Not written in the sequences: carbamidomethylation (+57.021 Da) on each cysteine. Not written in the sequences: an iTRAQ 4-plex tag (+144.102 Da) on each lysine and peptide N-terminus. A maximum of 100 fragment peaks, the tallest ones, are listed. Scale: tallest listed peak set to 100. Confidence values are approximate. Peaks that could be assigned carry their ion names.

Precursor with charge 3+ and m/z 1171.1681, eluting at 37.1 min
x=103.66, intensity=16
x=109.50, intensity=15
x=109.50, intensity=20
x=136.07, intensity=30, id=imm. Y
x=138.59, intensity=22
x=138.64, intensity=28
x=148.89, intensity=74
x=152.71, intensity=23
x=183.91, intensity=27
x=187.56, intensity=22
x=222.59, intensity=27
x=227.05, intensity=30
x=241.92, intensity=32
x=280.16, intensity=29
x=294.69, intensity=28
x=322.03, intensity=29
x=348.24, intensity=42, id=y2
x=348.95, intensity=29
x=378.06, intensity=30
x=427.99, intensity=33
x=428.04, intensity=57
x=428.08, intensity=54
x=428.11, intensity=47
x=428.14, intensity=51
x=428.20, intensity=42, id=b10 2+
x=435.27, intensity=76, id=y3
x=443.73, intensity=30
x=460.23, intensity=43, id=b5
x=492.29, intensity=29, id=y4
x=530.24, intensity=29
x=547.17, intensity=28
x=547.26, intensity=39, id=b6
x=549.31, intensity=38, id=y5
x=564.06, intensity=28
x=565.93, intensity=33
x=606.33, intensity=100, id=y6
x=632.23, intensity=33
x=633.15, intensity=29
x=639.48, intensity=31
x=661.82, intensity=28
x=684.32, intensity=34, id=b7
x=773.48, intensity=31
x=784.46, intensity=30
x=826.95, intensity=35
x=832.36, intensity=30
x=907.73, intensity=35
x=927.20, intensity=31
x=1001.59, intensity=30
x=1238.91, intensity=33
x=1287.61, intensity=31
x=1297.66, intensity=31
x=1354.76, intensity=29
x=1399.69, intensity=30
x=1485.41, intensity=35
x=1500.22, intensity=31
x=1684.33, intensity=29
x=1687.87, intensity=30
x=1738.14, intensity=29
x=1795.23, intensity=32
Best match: GGSGGSHGGGSGFGGESGGSYGGGEEASGSGGGYGGGSGK
Chance of being right: 60%
Competing matches: other (40%)
Observed mass: 3510.482 Da

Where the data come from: The sample is from Homo sapiens. The study examines the proteomic basis of intracranial aneurysm formation, rupture and subsequent cerebral vasospasm. Pooled brain vessel tissue and serum from three patient subgroups with intracranial aneurysm and a control group without cerebrovascular disorder were compared by iTRAQ labelling, with each run holding all four groups. Recorded for this sample: material: brain vessel tissue; groups in itraq mix: control and three intracranial aneurysm subgroups (pooled). Cleaved with trypsin. Fragmentation by HCD; spectra measured on LTQ Orbitrap.